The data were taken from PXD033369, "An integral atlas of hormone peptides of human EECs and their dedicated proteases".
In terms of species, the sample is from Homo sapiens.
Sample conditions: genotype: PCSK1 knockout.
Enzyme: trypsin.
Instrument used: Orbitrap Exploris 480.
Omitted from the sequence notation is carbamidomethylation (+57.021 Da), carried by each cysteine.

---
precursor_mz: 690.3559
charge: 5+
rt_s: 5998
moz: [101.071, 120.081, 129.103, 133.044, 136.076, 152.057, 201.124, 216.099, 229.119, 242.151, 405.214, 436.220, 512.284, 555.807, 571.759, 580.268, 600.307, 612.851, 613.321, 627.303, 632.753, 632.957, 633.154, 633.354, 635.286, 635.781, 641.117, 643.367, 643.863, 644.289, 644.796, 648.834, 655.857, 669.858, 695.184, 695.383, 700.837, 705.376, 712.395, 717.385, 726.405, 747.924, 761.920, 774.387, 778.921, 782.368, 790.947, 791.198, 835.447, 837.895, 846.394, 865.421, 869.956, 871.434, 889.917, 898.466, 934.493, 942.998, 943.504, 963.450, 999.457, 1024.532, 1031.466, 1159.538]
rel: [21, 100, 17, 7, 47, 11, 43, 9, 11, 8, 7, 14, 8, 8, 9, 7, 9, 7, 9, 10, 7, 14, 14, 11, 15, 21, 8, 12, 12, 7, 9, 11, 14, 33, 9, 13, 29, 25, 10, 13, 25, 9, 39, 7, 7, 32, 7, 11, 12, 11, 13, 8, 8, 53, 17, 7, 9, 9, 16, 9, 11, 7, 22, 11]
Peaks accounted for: [(101.071, "Q immonium"), (120.081, "F immonium"), (129.103, "y1-H2O"), (133.044, "C(cam) immonium"), (136.076, "Y immonium"), (201.124, "a2"), (216.099, "internal SQ"), (229.119, "b2"), (242.151, "internal LQ"), (405.214, "internal QYL"), (436.220, "y7++"), (512.284, "y4"), (571.759, "y9-NH3++"), (580.268, "y9++"), (613.321, "b11++"), (627.303, "y5"), (635.286, "y10-H2O++"), (635.781, "y10-NH3++"), (644.289, "y10++"), (644.796, "y10++ isotope"), (669.858, "b12++"), (700.837, "y11++"), (726.405, "b13++"), (761.920, "b14++"), (774.387, "y6"), (782.368, "y12++"), (835.447, "b15++"), (837.895, "y13-NH3++"), (846.394, "y13++"), (869.956, "b16-H2O++"), (871.434, "y7"), (889.917, "y14++"), (934.493, "b17-NH3++"), (942.998, "b17++"), (943.504, "b17++ isotope"), (963.450, "y15++"), (1024.532, "b18++"), (1031.466, "y8"), (1159.538, "y9")]
What it could be:
1. DLGEEHFKGLVLIAFSQYLQQCPFDEHVK (confidence 99%)
Modified residues: only the fixed ones
Chemical formula: C158H235N39O46S
Bonds covered: 16 of 28
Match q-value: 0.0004
Measured neutral mass: 3446.743 Da
Order not shown by the fragments: D1-L2, G3-V11, E26-K29